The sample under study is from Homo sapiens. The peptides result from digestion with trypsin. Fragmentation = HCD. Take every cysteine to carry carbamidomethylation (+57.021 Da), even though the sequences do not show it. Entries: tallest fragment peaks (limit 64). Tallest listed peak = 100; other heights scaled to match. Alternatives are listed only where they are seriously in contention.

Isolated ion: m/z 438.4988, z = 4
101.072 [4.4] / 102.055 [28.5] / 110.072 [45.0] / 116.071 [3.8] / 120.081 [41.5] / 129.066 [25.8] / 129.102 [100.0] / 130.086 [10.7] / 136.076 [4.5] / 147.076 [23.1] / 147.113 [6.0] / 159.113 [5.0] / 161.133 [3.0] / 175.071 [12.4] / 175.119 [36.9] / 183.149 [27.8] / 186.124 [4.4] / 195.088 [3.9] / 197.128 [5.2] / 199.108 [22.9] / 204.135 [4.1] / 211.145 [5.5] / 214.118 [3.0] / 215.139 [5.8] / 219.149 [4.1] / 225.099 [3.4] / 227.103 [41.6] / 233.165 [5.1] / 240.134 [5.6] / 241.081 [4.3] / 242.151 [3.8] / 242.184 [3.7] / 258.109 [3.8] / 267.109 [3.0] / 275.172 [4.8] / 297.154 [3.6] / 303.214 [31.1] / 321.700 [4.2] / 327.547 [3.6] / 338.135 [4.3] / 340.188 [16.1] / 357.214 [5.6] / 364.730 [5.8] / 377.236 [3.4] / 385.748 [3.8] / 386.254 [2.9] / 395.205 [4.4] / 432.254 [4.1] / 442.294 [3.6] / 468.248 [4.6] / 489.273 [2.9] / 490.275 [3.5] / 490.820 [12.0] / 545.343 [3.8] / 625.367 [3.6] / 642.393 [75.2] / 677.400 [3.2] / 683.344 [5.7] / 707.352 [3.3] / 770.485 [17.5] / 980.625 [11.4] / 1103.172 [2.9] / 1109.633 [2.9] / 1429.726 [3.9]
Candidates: {"SSPEIQEPIKPLEKR": "99%"}
Modifications: none | Elemental formula: C77H131N21O25 | Intensity explained: 39% | Species: Homo sapiens | Precursor neutral mass: 1749.966 Da | Order taken from the database: P3-E7
Identified fragments:
y1	175.119
y2	303.214
y3	432.254
y4	545.343
y5	642.393
y5++	321.700
y6	770.485
y6++	385.748
y7++	442.294
y8	980.625
y8++	490.820
y8+++	327.547
b2	175.071
y5-NH3	625.367
y6-NH3++	377.236
a2	147.076
int(PEI)	340.188
int(PEIQ)	468.248
Imm-Q	101.072
Imm-E	102.055